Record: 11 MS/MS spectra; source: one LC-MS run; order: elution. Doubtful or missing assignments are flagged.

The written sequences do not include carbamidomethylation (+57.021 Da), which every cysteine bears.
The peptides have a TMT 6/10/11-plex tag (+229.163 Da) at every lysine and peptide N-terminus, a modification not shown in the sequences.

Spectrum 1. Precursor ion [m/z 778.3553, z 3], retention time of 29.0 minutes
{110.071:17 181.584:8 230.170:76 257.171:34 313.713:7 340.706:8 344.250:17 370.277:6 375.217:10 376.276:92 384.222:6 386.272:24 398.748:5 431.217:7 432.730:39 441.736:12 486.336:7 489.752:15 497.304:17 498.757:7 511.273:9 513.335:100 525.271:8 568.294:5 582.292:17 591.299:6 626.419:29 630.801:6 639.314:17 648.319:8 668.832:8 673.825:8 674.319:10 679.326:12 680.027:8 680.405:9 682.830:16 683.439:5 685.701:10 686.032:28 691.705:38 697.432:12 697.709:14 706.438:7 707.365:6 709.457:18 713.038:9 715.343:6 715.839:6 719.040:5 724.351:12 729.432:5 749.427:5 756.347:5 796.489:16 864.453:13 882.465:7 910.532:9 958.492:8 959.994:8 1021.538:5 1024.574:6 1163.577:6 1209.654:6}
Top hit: RQPS(ph)SDNANNS(ph)M(ox)IHK [fairly high]; alternatively RQPSS(ph)DNANNS(ph)M(ox)IHK [very low]
Chemical formula: C83[13C]8H153N27[15N]2O36P2S
Observed mass: 2332.044 Da
Ion assignments (top candidate): 376.276 [y1], 513.335 [y2], 257.171 [y2++], 626.419 [y3], 313.713 [y3++], 386.272 [b1], 709.457 [y4-CH4SO], 497.304 [b2-NH3], 680.405 [b4-H3PO4], 340.706 [b4-H3PO4++], 384.222 [b5-H3PO4++], 882.465 [b6-H3PO4], 441.736 [b6-H3PO4++], 498.757 [b7-H3PO4++], 591.299 [b9-H3PO4++], 648.319 [b10-H3PO4++], 486.336 [a2], 110.071 [immonium H], 230.170 [tag ion]

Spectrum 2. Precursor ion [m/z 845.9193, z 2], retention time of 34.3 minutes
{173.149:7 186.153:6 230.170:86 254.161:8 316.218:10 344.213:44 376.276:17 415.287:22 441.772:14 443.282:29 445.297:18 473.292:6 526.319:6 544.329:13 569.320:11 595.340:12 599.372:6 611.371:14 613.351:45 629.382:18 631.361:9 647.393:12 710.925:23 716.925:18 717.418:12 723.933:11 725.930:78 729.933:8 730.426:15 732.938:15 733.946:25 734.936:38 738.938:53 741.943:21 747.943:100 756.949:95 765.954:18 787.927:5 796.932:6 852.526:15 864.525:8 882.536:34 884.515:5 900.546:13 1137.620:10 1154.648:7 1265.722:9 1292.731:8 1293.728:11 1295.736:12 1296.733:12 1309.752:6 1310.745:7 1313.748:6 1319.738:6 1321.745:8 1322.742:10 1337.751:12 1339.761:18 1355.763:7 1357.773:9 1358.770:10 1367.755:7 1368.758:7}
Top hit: NVTS(ph)PRPSS(ph)K [fairly high]; alternatively NVTS(ph)PRPS(ph)SK [very low]
Chemical formula: C60[13C]8H119N17[15N]2O26P2
Observed mass: 1689.824 Da
Ion assignments (top candidate): 376.276 [y1], 344.213 [b1], 443.282 [b2], 544.329 [b3], 445.297 [y2-H3PO4], 629.382 [y4-H3PO4], 882.536 [y6-H3PO4], 441.772 [y6-H3PO4++], 526.319 [b3-H2O], 613.351 [b4-H3PO4], 316.218 [a1], 415.287 [a2], 796.932 [precursor-H3PO4++], 230.170 [tag ion]

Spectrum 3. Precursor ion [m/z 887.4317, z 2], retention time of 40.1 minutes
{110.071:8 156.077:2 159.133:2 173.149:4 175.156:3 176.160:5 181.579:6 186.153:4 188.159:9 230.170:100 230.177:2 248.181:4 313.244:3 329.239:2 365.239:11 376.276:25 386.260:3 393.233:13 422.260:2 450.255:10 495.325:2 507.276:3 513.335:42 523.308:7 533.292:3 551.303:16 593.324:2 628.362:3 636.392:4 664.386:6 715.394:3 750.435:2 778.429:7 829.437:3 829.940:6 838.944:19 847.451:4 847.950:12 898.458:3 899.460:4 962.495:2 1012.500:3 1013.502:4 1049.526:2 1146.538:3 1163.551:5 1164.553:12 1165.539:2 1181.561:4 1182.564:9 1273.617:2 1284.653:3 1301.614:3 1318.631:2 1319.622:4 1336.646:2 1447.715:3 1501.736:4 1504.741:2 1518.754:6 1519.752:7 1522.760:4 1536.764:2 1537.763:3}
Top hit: YGTLNS(ph)NSDHK [high]
Chemical formula: C67[13C]8H119N18[15N]2O27P
Observed mass: 1772.849 Da
Ion assignments: 376.276 [y1], 513.335 [y2], 628.362 [y3], 715.394 [y4], 829.437 [y5], 393.233 [b1], 450.255 [b2], 551.303 [b3], 664.386 [b4], 778.429 [b5], 495.325 [y2-H2O], 898.458 [y6-H3PO4], 1012.500 [y7-H3PO4], 533.292 [b3-H2O], 847.451 [b6-H3PO4], 1163.551 [b9-H3PO4], 365.239 [a1], 422.260 [a2], 523.308 [a3], 636.392 [a4], 750.435 [a5], 110.071 [immonium H], 230.170 [tag ion]

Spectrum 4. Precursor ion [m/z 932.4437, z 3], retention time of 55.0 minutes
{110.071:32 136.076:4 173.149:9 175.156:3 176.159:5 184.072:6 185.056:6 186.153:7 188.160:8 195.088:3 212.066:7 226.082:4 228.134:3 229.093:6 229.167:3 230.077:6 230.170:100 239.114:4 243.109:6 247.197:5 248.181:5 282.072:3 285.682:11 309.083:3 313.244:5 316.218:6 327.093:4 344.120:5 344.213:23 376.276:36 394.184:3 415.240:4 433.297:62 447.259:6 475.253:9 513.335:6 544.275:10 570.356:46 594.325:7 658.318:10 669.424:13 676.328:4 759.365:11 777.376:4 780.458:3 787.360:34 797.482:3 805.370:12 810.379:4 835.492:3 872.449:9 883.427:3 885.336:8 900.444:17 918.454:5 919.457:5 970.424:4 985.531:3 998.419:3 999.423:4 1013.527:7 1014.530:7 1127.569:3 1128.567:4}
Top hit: NMS(ph)NEIINNDNSTNQQVHGK [high]
Chemical formula: C105[13C]8H186N33[15N]2O43PS
Observed mass: 2794.309 Da
Ion assignments: 376.276 [y1], 433.297 [y2], 570.356 [y3], 285.682 [y3++], 669.424 [y4], 797.482 [y5], 344.213 [b1], 475.253 [b2], 885.336 [b5], 998.419 [b6], 780.458 [y5-NH3], 777.376 [y12-NH3++], 544.275 [b3-H3PO4], 658.318 [b4-H3PO4], 787.360 [b5-H3PO4], 900.444 [b6-H3PO4], 1013.527 [b7-H3PO4], 1127.569 [b8-H3PO4], 316.218 [a1], 447.259 [a2], 970.424 [a6], 195.088 [internal HG], 228.134 [internal IN], 229.093 [internal NN], 230.077 [internal ND], 243.109 [internal NQ], 344.120 [internal NND], 110.071 [immonium H], 230.170 [tag ion], 999.423 [b6 isotope], 1014.530 [b7-H3PO4 isotope], 1128.567 [b8-H3PO4 isotope]

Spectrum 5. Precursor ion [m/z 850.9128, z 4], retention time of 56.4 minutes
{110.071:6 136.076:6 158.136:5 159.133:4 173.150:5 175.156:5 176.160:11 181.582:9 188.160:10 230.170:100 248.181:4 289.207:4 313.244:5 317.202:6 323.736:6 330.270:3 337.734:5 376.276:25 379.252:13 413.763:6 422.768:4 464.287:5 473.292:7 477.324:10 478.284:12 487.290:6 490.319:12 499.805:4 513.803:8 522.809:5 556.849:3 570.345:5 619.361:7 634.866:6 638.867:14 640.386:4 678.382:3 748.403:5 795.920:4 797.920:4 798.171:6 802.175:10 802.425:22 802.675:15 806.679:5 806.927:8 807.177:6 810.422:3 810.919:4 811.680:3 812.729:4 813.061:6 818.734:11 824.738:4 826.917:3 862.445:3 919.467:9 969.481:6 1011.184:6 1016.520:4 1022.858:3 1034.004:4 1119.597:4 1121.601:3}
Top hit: SKT(ph)SEALES(ph)TENNDKGNEENK [low]; alternatively SKT(ph)SEALEST(ph)ENNDKGNEENK [very low]; alternatively SKTS(ph)EALES(ph)TENNDKGNEENK [very low]
Observed mass: 3399.622 Da
Ion assignments (top candidate): 376.276 [y1], 490.319 [y2], 619.361 [y3], 748.403 [y4], 862.445 [y5], 919.467 [y6], 638.867 [y7++], 810.422 [y10++], 317.202 [b1], 337.734 [b2++], 473.292 [y2-NH3], 379.252 [b3-H3PO4++], 422.768 [b4-H3PO4++], 487.290 [b5-H3PO4++], 522.809 [b6-H3PO4++], 289.207 [a1], 230.170 [tag ion], 810.919 [y10++ isotope]

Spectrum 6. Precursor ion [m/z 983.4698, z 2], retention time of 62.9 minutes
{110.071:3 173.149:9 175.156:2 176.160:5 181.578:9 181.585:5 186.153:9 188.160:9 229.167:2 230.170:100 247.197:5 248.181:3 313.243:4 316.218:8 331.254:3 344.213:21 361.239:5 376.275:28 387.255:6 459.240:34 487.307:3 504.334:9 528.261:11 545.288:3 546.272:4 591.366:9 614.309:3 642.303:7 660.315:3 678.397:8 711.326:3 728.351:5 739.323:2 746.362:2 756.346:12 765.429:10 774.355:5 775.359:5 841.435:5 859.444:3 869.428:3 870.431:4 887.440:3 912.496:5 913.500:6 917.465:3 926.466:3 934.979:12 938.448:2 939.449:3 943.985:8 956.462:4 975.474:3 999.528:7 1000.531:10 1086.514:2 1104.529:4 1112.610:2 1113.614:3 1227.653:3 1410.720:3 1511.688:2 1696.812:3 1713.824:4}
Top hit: NDS(ph)NNLSFSSSQK [low]; alternatively NDSNNLS(ph)FSSSQK [low]
Observed mass: 1964.925 Da
Ion assignments (top candidate): 376.275 [y1], 504.334 [y2], 591.366 [y3], 678.397 [y4], 765.429 [y5], 912.496 [y6], 999.528 [y7], 1112.610 [y8], 344.213 [b1], 459.240 [b2], 487.307 [y2-NH3], 528.261 [b3-H3PO4], 642.303 [b4-H3PO4], 756.346 [b5-H3PO4], 869.428 [b6-H3PO4], 956.462 [b7-H3PO4], 316.218 [a1], 230.170 [tag ion], 913.500 [y6 isotope]

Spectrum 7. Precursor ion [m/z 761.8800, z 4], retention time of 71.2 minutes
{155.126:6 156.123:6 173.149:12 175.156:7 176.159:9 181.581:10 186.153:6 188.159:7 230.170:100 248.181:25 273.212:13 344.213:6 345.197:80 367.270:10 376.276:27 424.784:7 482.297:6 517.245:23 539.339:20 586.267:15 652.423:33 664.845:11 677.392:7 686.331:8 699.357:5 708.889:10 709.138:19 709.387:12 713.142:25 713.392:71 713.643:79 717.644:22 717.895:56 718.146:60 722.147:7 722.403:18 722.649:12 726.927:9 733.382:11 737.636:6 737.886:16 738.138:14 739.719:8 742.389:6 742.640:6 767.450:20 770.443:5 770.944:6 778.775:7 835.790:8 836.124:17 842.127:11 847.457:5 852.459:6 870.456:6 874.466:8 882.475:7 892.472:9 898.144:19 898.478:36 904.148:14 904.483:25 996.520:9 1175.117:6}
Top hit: NGDS(ph)VKNGDS(ph)VKNDDIYK [fairly high]
Chemical formula: C113[13C]16H212N28[15N]4O47P2
Observed mass: 3043.491 Da
Ion assignments: 376.276 [y1], 539.339 [y2], 652.423 [y3], 767.450 [y4], 882.475 [y5], 996.520 [y6], 677.392 [y7++], 726.927 [y8++], 344.213 [b1], 847.457 [y11-H3PO4++], 904.483 [y12-H3PO4++], 230.170 [tag ion]

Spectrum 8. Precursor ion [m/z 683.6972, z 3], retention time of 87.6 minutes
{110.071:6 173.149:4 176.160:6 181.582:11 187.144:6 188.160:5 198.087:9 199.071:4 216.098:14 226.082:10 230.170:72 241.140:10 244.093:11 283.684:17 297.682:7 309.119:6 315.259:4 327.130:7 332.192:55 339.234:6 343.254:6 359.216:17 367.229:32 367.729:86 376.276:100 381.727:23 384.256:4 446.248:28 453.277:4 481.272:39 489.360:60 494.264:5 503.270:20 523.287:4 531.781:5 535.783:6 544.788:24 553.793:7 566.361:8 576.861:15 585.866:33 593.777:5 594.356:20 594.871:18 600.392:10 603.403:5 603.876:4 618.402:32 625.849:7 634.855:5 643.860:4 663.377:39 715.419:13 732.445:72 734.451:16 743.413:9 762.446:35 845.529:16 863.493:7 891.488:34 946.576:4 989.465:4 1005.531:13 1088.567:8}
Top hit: HNIS(ph)VENTLNEIK [high]
Chemical formula: C80[13C]8H148N21[15N]2O30P
Observed mass: 2048.070 Da
Ion assignments: 376.276 [y1], 489.360 [y2], 618.402 [y3], 732.445 [y4], 845.529 [y5], 946.576 [y6], 367.229 [b1], 481.272 [b2], 241.140 [b2++], 594.356 [b3], 297.682 [b3++], 989.465 [b6], 600.392 [y3-H2O], 715.419 [y4-NH3], 663.377 [b4-H3PO4], 332.192 [b4-H3PO4++], 762.446 [b5-H3PO4], 381.727 [b5-H3PO4++], 891.488 [b6-H3PO4], 446.248 [b6-H3PO4++], 1005.531 [b7-H3PO4], 503.270 [b7-H3PO4++], 553.793 [b8-H3PO4++], 593.777 [b8-H2O++], 339.234 [a1], 453.277 [a2], 566.361 [a3], 198.087 [internal NT-H2O], 216.098 [internal NT], 226.082 [internal EN-H2O], 244.093 [internal EN], 110.071 [immonium H], 230.170 [tag ion]

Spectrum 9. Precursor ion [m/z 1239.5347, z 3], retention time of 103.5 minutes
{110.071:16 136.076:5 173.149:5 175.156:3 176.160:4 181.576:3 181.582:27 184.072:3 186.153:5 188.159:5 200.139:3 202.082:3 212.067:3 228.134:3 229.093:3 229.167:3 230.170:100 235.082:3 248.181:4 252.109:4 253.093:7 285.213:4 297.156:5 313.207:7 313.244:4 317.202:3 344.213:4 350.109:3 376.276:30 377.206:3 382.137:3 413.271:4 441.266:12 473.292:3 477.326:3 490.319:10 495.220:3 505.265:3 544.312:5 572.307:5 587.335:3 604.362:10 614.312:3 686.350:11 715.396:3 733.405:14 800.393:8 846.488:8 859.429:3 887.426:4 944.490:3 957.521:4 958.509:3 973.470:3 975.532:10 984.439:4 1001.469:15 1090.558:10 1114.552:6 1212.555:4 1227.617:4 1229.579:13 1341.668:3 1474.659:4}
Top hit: M(ox)QMNNSNIDMNLS(ph)NIS(ph)YNHDELENNK [very low]; alternatively M(ox)QMNNS(ph)NIDMNLSNIS(ph)YNHDELENNK [very low]; alternatively M(ox)QMNNS(ph)NIDMNLS(ph)NISYNHDELENNK [very low]; alternatively M(ox)QMNNSNIDMNLS(ph)NISY(ph)NHDELENNK [very low]
Observed mass: 3715.582 Da
Ion assignments (top candidate): 376.276 [y1], 490.319 [y2], 604.362 [y3], 733.405 [y4], 846.488 [y5], 975.532 [y6], 1090.558 [y7], 1227.617 [y8], 614.312 [y8++], 1341.668 [y9], 377.206 [b1], 505.265 [b2], 473.292 [y2-NH3], 587.335 [y3-NH3], 715.396 [y4-H2O], 957.521 [y6-H2O], 958.509 [y6-NH3], 984.439 [y14-H3PO4++], 441.266 [b2-CH4SO], 572.307 [b3-CH4SO], 686.350 [b4-CH4SO], 800.393 [b5-CH4SO], 887.426 [b6-CH4SO], 1001.469 [b7-CH4SO], 1114.552 [b8-CH4SO], 1229.579 [b9-CH4SO], 1474.659 [b11-CH4SO], 382.137 [internal HDE], 495.220 [internal HDEL], 110.071 [immonium H], 136.076 [immonium Y], 230.170 [tag ion]

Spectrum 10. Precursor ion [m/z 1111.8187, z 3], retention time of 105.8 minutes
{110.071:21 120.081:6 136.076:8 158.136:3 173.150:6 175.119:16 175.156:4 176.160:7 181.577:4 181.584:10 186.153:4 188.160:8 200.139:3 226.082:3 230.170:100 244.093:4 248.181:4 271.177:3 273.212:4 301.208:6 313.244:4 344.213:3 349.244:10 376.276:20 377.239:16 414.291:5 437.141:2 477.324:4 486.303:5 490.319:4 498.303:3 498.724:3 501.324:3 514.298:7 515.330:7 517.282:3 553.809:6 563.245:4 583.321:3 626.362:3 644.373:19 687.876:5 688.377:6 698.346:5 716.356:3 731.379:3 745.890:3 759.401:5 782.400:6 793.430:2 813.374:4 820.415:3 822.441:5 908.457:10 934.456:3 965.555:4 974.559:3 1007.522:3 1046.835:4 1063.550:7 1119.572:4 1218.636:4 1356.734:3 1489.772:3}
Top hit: FHS(ph)DDS(ph)NEFNYVDEKEDENLIR [low]; alternatively FHS(ph)DDSNEFNY(ph)VDEKEDENLIR [very low]; alternatively FHSDDS(ph)NEFNY(ph)VDEKEDENLIR [very low]
Observed mass: 3332.434 Da
Ion assignments (top candidate): 175.119 [y1], 515.330 [y4], 644.373 [y5], 759.401 [y6], 687.876 [y9++], 1489.772 [y10], 377.239 [b1], 514.298 [b2], 271.177 [y2-NH3], 498.303 [y4-NH3], 626.362 [y5-H2O], 1356.734 [y9-H2O], 583.321 [b3-H3PO4], 698.346 [b4-H3PO4], 813.374 [b5-H3PO4], 349.244 [a1], 486.303 [a2], 731.379 [internal DEKE], 110.071 [immonium H], 120.081 [immonium F], 136.076 [immonium Y], 230.170 [tag ion], 688.377 [y9++ isotope]

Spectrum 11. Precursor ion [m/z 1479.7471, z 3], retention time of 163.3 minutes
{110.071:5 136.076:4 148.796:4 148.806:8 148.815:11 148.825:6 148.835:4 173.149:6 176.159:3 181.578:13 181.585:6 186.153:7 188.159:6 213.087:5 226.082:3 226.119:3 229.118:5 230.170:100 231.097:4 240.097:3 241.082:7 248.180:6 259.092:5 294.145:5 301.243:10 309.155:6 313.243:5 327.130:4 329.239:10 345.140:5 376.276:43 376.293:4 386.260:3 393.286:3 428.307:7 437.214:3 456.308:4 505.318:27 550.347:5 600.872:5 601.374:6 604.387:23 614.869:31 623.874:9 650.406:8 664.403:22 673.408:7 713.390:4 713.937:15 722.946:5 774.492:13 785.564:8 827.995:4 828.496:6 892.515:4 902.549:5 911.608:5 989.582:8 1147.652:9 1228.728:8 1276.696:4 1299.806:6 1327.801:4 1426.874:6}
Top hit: VVKGS(ph)STEVVVEEQGS(ph)VTENLLEEESASQGIVEK [low]; alternatively VVKGS(ph)STEVVVEEQGSVT(ph)ENLLEEESASQGIVEK [very low]; alternatively VVKGSS(ph)TEVVVEEQGS(ph)VTENLLEEESASQGIVEK [very low]
Observed mass: 4436.219 Da
Ion assignments (top candidate): 376.276 [y1], 505.318 [y2], 604.387 [y3], 774.492 [y5], 902.549 [y6], 989.582 [y7], 1147.652 [y9], 1276.696 [y10], 329.239 [b1], 428.307 [b2], 785.564 [b3], 393.286 [b3++], 713.390 [b9++], 911.608 [b5-H3PO4], 456.308 [b5-H3PO4++], 550.347 [b7-H3PO4++], 1228.728 [b8-H3PO4], 614.869 [b8-H3PO4++], 1327.801 [b9-H3PO4], 664.403 [b9-H3PO4++], 1426.874 [b10-H3PO4], 713.937 [b10-H3PO4++], 827.995 [b12-H3PO4++], 892.515 [b13-H3PO4++], 301.243 [a1], 213.087 [internal TE-H2O], 229.118 [internal EV], 231.097 [internal TE], 241.082 [internal EE-H2O], 259.092 [internal EE], 327.130 [internal TEN-H2O], 345.140 [internal TEN], 230.170 [tag ion], 828.496 [b12-H3PO4++ isotope]

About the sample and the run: The sample was taken from Plasmodium falciparum 3D7. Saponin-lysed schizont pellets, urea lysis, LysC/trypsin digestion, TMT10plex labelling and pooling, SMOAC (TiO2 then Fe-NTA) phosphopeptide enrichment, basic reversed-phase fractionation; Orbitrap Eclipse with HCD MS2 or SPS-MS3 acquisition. The sample: strain: 3D7 DiCre PP7-HA:loxP; material: schizonts (saponin-lysed parasite pellet); medium: RPMI 1640 with Albumax II in human erythrocytes; extract: SMOAC phosphopeptide enrichment, basic reversed-phase fractionation; tmt channels: vehicle (DMSO) vs rapamycin-induced PP7 disruption, 5 each; fraction: fraction 4. The peptides result from digestion with trypsin. Acquired on Orbitrap Eclipse with HCD.